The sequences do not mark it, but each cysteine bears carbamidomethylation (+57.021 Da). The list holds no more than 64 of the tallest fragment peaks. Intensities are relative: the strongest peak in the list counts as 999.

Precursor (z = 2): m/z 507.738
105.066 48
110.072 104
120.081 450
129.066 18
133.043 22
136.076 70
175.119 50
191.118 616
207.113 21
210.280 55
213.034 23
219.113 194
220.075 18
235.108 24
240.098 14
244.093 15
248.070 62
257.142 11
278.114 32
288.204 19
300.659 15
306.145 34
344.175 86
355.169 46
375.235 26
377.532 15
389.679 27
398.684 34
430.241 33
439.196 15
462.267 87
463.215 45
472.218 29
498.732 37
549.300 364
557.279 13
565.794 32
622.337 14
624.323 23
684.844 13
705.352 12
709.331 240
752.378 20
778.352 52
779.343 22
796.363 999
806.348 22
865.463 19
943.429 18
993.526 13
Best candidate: AFSCSSSIR
Confidence: 65%
Alternative assignments: AFSCSSSLR (30%)
Peak annotations (first sequence):
105.066 48 none
110.072 104 none
120.081 450 immonium F
129.066 18 none
133.043 22 immonium C(cam)
136.076 70 none
175.119 50 y1
191.118 616 a2
207.113 21 int(FS-CO)
210.280 55 none
213.034 23 none
219.113 194 b2
220.075 18 int(SC-CO)
235.108 24 int(FS)
240.098 14 none
244.093 15 none
248.070 62 int(SC)
257.142 11 none
278.114 32 none
288.204 19 y2
300.659 15 none
306.145 34 b3
344.175 86 none
355.169 46 y6++
375.235 26 y3
377.532 15 none
389.679 27 y7-H2O++
398.684 34 y7++
430.241 33 none
439.196 15 none
462.267 87 y4
463.215 45 y8-H2O++
472.218 29 y8++
498.732 37 parent-H2O++
549.300 364 y5
557.279 13 none
565.794 32 none
622.337 14 none
624.323 23 none
684.844 13 none
705.352 12 none
709.331 240 y6
752.378 20 none
778.352 52 y7-H2O
779.343 22 y7-NH3
796.363 999 y7
806.348 22 none
865.463 19 none
943.429 18 y8
993.526 13 none

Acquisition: The sample analysed here came from Homo sapiens. The sample: strain: U2OS; material: cells; method: Q Exactive HF; fraction: F4. Proteins were digested with trypsin. Ions fragmented via HCD.